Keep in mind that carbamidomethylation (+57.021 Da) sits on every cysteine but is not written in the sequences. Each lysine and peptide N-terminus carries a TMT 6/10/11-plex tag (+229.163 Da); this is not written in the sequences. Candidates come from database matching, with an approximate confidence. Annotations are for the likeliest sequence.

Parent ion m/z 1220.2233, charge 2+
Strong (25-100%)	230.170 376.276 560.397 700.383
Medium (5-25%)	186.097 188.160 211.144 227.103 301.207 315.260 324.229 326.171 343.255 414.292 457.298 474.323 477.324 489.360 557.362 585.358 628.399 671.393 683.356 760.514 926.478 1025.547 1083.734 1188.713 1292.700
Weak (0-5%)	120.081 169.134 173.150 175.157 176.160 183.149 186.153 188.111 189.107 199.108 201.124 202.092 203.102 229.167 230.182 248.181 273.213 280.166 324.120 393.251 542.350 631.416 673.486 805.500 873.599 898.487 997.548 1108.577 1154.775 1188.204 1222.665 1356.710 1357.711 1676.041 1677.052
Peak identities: 183.149: int. PL-CO, 199.108: int. PQ(deam)-CO, 201.124: int. IS, 211.144: int. PL, 227.103: int. PQ(deam), 230.170: whole tag, 315.260: a1, 324.229: int. PLI, 326.171: int. PQ(deam)V, 343.255: b1, 376.276: y1, 457.298: b2, 489.360: y2, 557.362: a3, 560.397: y3, 585.358: b3, 673.486: y4, 683.356: b4-NH3, 700.383: b4, 760.514: y5, 873.599: y6, 898.487: a6, 926.478: b6, 997.548: a7, 1025.547: b7, 1083.734: y8, 1154.775: y9, 1292.700: b10-CH4SO, 1356.710: b10, 1357.711: b10 13C
ID: INQDPQ(deam)VM(ox)LAPLISIALK, probability 98%
Elemental formula: C105[13C]8H193N23[15N]2O31S
Monoisotopic mass: 2438.4224 Da
Precursor mass error: +3.9 ppm
Share of listed intensity explained: 79%
Backbone bonds with an ion: 14 of 17
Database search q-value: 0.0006
Protein match: Phosphoglucomutase-1 (Pgm1, Q9D0F9)
Position in protein: 528-545
Measured neutral mass: 2438.432 Da
Order not fixed by the main ion series: P5-Q6, M8-L9, P11-L12

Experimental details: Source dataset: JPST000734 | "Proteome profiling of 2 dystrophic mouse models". Material from Mus musculus was analysed. Recorded for this sample: strain: C57BL/6 background; material: tibialis anterior muscle; health: mixed: healthy and Duchenne muscular dystrophy models; time: 16 weeks of age; multiplexed genotypes: wild type, mdx, mdx52 (3 mice each); fraction: IEF fraction 39. Proteolysis was carried out with trypsin. Acquisition: HCD on Q Exactive.